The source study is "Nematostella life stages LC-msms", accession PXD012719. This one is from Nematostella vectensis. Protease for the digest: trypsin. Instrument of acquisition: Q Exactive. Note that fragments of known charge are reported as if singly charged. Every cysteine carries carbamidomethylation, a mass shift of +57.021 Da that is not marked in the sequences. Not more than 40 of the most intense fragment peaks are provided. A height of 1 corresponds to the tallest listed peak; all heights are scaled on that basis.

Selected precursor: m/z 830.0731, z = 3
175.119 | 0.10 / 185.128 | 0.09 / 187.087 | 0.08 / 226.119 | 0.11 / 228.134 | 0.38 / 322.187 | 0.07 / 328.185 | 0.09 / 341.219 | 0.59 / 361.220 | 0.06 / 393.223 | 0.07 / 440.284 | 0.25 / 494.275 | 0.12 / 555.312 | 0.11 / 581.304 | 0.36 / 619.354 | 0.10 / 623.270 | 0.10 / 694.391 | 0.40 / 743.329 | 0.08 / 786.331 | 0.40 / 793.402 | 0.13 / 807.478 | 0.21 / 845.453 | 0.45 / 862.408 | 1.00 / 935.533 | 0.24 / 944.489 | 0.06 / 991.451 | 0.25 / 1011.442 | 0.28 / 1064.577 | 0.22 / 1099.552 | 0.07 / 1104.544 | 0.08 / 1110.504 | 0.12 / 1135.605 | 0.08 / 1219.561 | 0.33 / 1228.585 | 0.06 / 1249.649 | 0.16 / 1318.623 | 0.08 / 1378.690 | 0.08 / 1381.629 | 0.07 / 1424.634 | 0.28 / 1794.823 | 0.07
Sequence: [Carbamyl]-WAGHQYPQVENAEQLLSTAFR
Estimated probability: 75%
Alternatives: none close
Fragment ions: 175.119 y1; 322.187 y2; 393.223 y3; 494.275 y4; 581.304 y5; 694.391 y6; 807.478 y7; 935.533 y8; 1064.577 y9; 1135.605 y10; 1249.649 y11; 1378.690 y12; 623.270 b5; 786.331 b6; 1011.442 b8; 1110.504 b9; 1424.634 b12; 1794.823 b15; 226.119 internal-PQ; 228.134 internal-QV